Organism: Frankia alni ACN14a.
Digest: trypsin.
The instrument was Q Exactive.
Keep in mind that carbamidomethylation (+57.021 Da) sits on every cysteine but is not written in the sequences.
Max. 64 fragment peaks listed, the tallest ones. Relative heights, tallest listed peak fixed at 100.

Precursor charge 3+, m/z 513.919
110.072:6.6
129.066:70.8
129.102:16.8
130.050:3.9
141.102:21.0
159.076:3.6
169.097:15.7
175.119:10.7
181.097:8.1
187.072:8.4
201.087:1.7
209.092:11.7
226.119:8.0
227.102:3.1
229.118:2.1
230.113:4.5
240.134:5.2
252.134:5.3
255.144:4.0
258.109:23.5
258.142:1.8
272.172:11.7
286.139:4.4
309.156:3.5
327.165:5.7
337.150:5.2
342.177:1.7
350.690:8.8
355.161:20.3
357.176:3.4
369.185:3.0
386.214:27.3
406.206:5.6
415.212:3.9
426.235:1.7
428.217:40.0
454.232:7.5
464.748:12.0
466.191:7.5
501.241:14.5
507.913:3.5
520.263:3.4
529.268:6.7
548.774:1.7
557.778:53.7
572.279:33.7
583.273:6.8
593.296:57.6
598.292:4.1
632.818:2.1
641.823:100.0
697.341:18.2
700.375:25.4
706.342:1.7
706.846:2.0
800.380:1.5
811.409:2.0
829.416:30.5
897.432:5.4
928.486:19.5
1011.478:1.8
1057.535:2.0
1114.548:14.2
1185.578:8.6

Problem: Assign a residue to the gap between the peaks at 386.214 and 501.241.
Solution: Here the gap is 115.027, a match for aspartate (D) with its residue mass of 115.027.

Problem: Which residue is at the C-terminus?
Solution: The residue is arginine (R).

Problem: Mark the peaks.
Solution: [(175.12, "y1 +R"), (272.17, "y2 +P"), (386.21, "y3 +N"), (501.24, "y4 +D"), (572.28, "y5 +A"), (700.38, "y6 +K"), (350.69, "y6²⁺"), (829.42, "y7 +E"), (415.21, "y7²⁺"), (928.49, "y8 +V"), (464.75, "y8²⁺"), (1057.54, "y9 +E"), (529.27, "y9²⁺"), (1114.55, "y10 +G"), (557.78, "y10²⁺"), (1185.58, "y11 +A"), (593.30, "y11²⁺"), (641.82, "y12²⁺ +P"), (428.22, "y12³⁺"), (706.34, "y13²⁺ +E"), (129.07, "b2 +GA"), (258.11, "b3 +E"), (355.16, "b4 +P"), (255.14, "y2-NH3"), (369.19, "y3-NH3"), (342.18, "y6-NH3²⁺"), (811.41, "y7-H2O"), (406.21, "y7-H2O²⁺"), (548.77, "y10-H2O²⁺"), (632.82, "y12-H2O²⁺"), (697.34, "y13-H2O²⁺"), (337.15, "b4-H2O"), (230.11, "a3"), (327.17, "a4"), (507.91, "parent-H2O³⁺"), (141.10, "internal PA-CO"), (159.08, "internal GE-CO"), (169.10, "internal PA"), (187.07, "internal GE"), (201.09, "internal AE"), (209.09, "internal EP-H2O"), (226.12, "internal PAG"), (227.10, "internal EP"), (229.12, "internal EV"), (286.14, "internal GEV"), (357.18, "internal AGEV"), (454.23, "internal PAGEV"), (583.27, "internal PAGEVE"), (706.85, "y13²⁺ iso1")]

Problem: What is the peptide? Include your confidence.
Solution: GAEPAGEVEKADNPR
Confidence in the match: 99%